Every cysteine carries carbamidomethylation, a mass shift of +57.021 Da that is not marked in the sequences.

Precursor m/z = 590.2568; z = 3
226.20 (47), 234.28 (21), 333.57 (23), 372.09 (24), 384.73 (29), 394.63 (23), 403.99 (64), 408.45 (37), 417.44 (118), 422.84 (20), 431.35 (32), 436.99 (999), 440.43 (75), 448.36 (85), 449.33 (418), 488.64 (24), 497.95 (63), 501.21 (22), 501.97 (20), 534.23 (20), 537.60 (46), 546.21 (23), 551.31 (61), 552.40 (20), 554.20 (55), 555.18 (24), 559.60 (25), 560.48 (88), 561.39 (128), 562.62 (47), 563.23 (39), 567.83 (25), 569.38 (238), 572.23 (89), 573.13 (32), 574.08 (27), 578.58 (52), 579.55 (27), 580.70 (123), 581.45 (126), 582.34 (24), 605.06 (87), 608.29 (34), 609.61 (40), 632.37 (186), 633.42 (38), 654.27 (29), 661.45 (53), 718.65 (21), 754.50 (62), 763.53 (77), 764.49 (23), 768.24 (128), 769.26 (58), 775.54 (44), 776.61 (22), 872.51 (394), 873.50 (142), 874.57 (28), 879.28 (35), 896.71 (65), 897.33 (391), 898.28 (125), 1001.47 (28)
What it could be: {"DKCM[+15.9949]GCEPE[+14.0157]AIDVSK": "very likely, 90%"}
Modifications: oxidation on M4 and methylation on E9; Precursor mass error: +0.5 ppm; Intensity explained: 75%; Stretches of unproven order: D1-K2, C3-M4, D12-V13, S14-K15
Peak identities: 436.99: y8^2, 449.33: b7^2, 872.51: y8, 897.33: b7, 569.38: b9^2, 632.37: y6, 873.50: y8 iso1, 561.39: y5, 768.24: b6, 581.45: y10^2, 898.28: b7 iso1, 572.23: y10-H2O^2, 560.48: b9-H2O^2, 605.06: b10^2, 448.36: y4, 763.53: y13^2, 551.31: b4, 769.26: b6 iso1, 661.45: b11^2, 226.20: b2-H2O, 775.54: y7, 633.42: y6 iso1, 879.28: b7-H2O, 608.29: b5, 1001.47: y9, 776.61: y7 iso1, 234.28: y2, 552.40: b4 iso1, 534.23: b4-NH3

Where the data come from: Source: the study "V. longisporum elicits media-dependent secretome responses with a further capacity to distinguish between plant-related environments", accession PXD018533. Source species: Verticillium longisporum. Sample details: strain: Vl43; material: culture supernatant (exoproteome); medium: simulated xylem medium; time: 4 days in test medium after 4 days pre-culture. Digestion of the proteins employed trypsin. Instrument: LTQ Orbitrap Velos (fragmentation by CID). Low-resolution MS/MS; allow 0.5 m/z on fragment masses.